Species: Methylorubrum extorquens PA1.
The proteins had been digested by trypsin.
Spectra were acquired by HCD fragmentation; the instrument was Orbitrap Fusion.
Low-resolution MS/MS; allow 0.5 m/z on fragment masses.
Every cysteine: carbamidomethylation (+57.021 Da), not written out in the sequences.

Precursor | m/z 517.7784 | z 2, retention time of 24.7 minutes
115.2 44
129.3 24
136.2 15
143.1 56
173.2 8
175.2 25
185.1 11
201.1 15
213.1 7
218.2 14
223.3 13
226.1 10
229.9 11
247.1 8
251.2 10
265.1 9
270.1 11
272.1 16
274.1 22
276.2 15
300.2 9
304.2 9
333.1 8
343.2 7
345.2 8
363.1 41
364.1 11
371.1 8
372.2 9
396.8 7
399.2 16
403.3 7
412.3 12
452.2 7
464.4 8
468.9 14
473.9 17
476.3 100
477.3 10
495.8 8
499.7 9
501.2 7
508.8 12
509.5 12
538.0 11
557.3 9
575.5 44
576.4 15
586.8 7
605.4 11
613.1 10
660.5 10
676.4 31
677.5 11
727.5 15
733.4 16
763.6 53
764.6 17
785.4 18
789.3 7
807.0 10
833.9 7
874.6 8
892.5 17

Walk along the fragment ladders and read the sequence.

The neutral mass is 1033.542 Da for the 2+ precursor at m/z 517.7784.

y ions, from the C-terminus, starting at water plus a proton (19.018):
y1 175.2: +156.2 = R
y2 276.2: +101.0 = T
y3 363.1: +86.9 = S
y4 476.3: +113.2 = L/I
y5 575.5: +99.2 = V
y6 676.4: +100.9 = T
y7 763.6: +87.2 = S
y8 892.5: +128.9 = E
Beyond the last y ion, up to the whole peptide (MH+): 142.0 = perhaps A + A

b ions, from the N-terminus, starting at a proton (1.007):
b2 143.1: +142.1 = perhaps A + A
b3 272.1: +129.0 = E

The steps fix <gap 142.1>ESTVLSTR, where a mass stands for residues that they leave open. L stands for leucine or isoleucine, which have the same mass.

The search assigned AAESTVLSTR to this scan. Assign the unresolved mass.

142.1: AA, 142.074 by calculation
The peptide's calculated mass is 1033.540 Da.

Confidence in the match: 99%
Explained peaks: a2 115.2, b2 143.1, y1 175.2, b3 272.1, y2 276.2, y3-18 345.2, y3 363.1, y3 M+1 364.1, y4 476.3, y4 M+1 477.3, parent-18(2+) 508.8, y5 575.5, y5 M+1 576.4, y6 676.4, y6 M+1 677.5, y7 763.6, y7 M+1 764.6, y8-18 874.6, y8 892.5